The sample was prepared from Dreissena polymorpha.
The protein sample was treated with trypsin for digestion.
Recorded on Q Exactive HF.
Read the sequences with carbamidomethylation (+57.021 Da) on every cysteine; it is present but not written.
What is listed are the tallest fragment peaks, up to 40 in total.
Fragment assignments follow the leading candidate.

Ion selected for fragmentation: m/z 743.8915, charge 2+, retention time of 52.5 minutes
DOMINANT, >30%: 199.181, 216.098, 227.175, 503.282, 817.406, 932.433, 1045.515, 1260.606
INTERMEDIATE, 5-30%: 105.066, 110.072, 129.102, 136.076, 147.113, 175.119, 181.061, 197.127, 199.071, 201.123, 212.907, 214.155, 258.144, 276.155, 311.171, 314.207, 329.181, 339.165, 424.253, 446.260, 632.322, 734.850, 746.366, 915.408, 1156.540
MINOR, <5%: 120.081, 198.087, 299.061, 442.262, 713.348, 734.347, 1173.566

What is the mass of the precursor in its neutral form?
That works out to 1485.768 Da: (m/z − 1.00728) × 2.

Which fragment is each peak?
y1-H2O+ 129.10, y1+ 147.11, int. SQ-H2O 198.09, a2+ 199.18, int. LS 201.12, int. SQ 216.10, b2+ 227.18, y2-H2O+ 258.14, y2+ 276.16, int. LSQ-H2O 311.17, b3+ 314.21, int. LSQ 329.18, b4-H2O+ 424.25, b4+ 442.26, y4+ 446.26, y5+ 503.28, y6+ 632.32, y7+ 746.37, y8+ 817.41, y9-NH3+ 915.41, y9+ 932.43, y10+ 1045.52, y11-NH3+ 1156.54, y11+ 1173.57, y12+ 1260.61

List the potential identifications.
LLSQIDANEGGLEK (confidence 0.99)

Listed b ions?
b2, b3 and b4.

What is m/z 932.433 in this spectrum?
The peak at m/z 932.433 is the ion y9+, which here means the last 9 residues (DANEGGLEK), charge 1+.